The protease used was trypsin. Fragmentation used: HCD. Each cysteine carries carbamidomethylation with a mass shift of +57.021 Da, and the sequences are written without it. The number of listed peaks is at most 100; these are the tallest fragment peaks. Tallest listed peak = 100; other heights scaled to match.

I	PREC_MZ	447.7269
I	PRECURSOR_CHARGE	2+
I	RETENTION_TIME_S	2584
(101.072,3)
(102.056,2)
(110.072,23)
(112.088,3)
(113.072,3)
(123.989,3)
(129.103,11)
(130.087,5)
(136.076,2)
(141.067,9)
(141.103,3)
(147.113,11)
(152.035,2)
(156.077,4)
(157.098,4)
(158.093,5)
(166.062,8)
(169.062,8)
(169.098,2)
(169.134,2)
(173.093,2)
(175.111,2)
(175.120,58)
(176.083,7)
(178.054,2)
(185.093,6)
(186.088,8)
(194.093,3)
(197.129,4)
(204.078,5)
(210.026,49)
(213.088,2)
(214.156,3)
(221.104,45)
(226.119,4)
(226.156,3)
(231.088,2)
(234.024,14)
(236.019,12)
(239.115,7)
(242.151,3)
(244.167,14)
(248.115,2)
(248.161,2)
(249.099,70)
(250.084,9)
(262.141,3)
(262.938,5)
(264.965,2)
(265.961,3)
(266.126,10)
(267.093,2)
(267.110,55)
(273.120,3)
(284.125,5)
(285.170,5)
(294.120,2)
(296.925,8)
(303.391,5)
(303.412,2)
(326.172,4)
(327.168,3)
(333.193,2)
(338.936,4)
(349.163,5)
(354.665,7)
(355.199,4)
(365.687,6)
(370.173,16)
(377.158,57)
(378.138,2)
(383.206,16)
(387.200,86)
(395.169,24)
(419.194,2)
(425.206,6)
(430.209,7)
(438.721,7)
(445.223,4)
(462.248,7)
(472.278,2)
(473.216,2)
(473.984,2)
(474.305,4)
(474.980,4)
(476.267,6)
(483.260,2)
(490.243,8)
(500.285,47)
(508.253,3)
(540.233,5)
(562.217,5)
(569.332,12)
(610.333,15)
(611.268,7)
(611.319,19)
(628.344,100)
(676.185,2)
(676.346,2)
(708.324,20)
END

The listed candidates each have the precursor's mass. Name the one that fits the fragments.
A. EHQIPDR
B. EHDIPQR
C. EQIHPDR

The answer is EHQIPDR, option A. Ion matches (b and y): 8 for A, 5 for B and 4 for C.

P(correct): 99%
Annotation: {"y1": 175.120, "y3": 387.200, "y4": 500.285, "y5": 628.344, "y6(2+)": 383.206, "b2": 267.110, "b3": 395.169, "b4": 508.253, "y1-NH3": 158.093, "y2-NH3": 273.120, "y3-NH3": 370.173, "y4-NH3": 483.260, "y5-H2O": 610.333, "y5-NH3": 611.319, "b2-H2O": 249.099, "b3-H2O": 377.158, "b3-NH3": 378.138, "b4-H2O": 490.243, "a1": 102.056, "a2": 239.115, "precursor-H2O(2+)": 438.721, "int(PD-CO)": 185.093, "int(PD)": 213.088, "int(QI-CO)": 214.156, "int(QI)": 242.151, "int(HQ)": 266.126, "int(IPD)": 326.172, "int(HQIP)": 476.267, "imm. Q": 101.072, "imm. H": 110.072, "imm. R-NH3": 112.088}